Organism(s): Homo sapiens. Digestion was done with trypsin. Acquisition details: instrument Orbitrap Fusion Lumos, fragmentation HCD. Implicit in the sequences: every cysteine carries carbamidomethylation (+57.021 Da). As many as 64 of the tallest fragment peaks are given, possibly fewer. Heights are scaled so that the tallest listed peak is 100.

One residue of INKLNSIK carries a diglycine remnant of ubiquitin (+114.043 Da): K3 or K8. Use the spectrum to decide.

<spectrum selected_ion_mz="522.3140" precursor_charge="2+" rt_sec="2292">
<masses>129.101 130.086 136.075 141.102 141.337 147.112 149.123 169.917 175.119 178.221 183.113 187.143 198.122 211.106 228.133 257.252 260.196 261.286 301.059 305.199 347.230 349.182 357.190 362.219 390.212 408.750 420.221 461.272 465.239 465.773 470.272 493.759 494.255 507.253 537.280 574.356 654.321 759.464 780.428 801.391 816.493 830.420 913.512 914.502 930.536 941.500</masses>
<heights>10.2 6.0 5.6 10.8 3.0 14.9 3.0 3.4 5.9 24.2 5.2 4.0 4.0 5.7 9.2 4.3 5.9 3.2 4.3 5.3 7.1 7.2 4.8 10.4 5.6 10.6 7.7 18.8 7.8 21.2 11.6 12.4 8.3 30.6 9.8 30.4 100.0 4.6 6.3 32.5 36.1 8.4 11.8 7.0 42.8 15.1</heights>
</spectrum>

With the modification at K3, the peptide reads INK[+114.0429]LNSIK. Evidence: y1 at 147.112, b3 at 470.272 and y5 at 574.356. Fits K3. Does not fit K8.

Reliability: secure
Ion assignments: 930.536 [y7]; 816.493 [y6]; 574.356 [y5]; 465.773 [y7++]; 461.272 [y4]; 147.112 [y1]; 913.512 [y7-NH3]; 470.272 [b3]; 408.750 [y6++]; 129.101 [y1-H2O]; 228.133 [b2]; 347.230 [y3]; 130.086 [y1-NH3]; 260.196 [y2]; 211.106 [b2-NH3]